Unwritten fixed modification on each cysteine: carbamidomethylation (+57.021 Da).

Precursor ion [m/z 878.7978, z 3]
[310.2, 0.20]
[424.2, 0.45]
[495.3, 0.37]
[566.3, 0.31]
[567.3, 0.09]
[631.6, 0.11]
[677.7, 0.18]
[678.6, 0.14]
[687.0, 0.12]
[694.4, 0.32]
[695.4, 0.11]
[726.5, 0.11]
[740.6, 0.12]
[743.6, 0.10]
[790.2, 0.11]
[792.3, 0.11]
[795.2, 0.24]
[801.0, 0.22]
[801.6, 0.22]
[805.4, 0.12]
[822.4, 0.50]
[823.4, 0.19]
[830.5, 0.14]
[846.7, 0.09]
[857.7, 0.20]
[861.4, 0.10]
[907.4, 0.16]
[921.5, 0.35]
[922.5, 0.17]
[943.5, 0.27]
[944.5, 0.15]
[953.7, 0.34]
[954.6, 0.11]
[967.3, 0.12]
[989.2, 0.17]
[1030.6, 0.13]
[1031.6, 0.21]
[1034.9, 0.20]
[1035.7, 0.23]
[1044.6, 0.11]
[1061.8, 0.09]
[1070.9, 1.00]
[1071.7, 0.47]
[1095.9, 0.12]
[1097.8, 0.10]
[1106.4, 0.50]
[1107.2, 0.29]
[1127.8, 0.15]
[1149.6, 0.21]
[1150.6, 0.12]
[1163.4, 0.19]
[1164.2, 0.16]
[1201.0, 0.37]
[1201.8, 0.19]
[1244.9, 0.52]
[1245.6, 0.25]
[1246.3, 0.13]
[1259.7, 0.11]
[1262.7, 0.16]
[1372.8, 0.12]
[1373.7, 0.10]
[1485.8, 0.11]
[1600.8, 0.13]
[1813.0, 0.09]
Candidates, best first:
#1 AYPLADAQLTNTILDIVQQAANYK, almost certain
Monoisotopic mass: 2633.3701 Da
Precursor mass error: +0.6 ppm
Explained intensity: 68%
Cleavages seen: 18 of 23
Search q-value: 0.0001
From protein: Ribosomal protein eL8/eL30/eS12/Gadd45 domain-containing protein (CHLRE_06g249250v5, A0A2K3DLU5)
Protein's organism: Chlamydomonas reinhardtii
Observed mass: 2633.372 Da
Identified fragments:
[310.2, 0.20] y2
[424.2, 0.45] y3
[495.3, 0.37] y4
[566.3, 0.31] y5
[567.3, 0.09] y5 iso1
[631.6, 0.11] ?
[677.7, 0.18] ?
[678.6, 0.14] ?
[687.0, 0.12] b13(2+)
[694.4, 0.32] y6
[695.4, 0.11] y6 iso1
[726.5, 0.11] ?
[740.6, 0.12] ?
[743.6, 0.10] b14(2+)
[790.2, 0.11] ?
[792.3, 0.11] ?
[795.2, 0.24] ?
[801.0, 0.22] b15(2+)
[801.6, 0.22] ?
[805.4, 0.12] y7-17
[822.4, 0.50] y7
[823.4, 0.19] y7 iso1
[830.5, 0.14] b8
[846.7, 0.09] y15(2+)
[857.7, 0.20] b16(2+)
[861.4, 0.10] ?
[907.4, 0.16] b17(2+)
[921.5, 0.35] y8
[922.5, 0.17] y8 iso1
[943.5, 0.27] b9
[944.5, 0.15] b9 iso1
[953.7, 0.34] ?
[954.6, 0.11] ?
[967.3, 0.12] y17(2+)
[989.2, 0.17] ?
[1030.6, 0.13] ?
[1031.6, 0.21] ?
[1034.9, 0.20] ?
[1035.7, 0.23] ?
[1044.6, 0.11] b10
[1061.8, 0.09] b20-18(2+)
[1070.9, 1.00] b20(2+)
[1071.7, 0.47] ?
[1095.9, 0.12] y20(2+)
[1097.8, 0.10] ?
[1106.4, 0.50] b21(2+)
[1107.2, 0.29] ?
[1127.8, 0.15] ?
[1149.6, 0.21] y10
[1150.6, 0.12] y10 iso1
[1163.4, 0.19] b22(2+)
[1164.2, 0.16] ?
[1201.0, 0.37] y22(2+)
[1201.8, 0.19] ?
[1244.9, 0.52] b23(2+)
[1245.6, 0.25] y11-17
[1246.3, 0.13] ?
[1259.7, 0.11] b12
[1262.7, 0.16] y11
[1372.8, 0.12] b13
[1373.7, 0.10] b13 iso1
[1485.8, 0.11] b14
[1600.8, 0.13] b15
[1813.0, 0.09] b17

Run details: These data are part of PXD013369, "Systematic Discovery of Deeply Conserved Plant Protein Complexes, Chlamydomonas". This one is from Chlamydomonas reinhardtii. Conditions of this sample: run type: fraction series; material: whole cells; fraction: 50. Digestion was done with trypsin. Precursor fragmentation: CID. The fragment scans are low resolution (about ±0.5 m/z).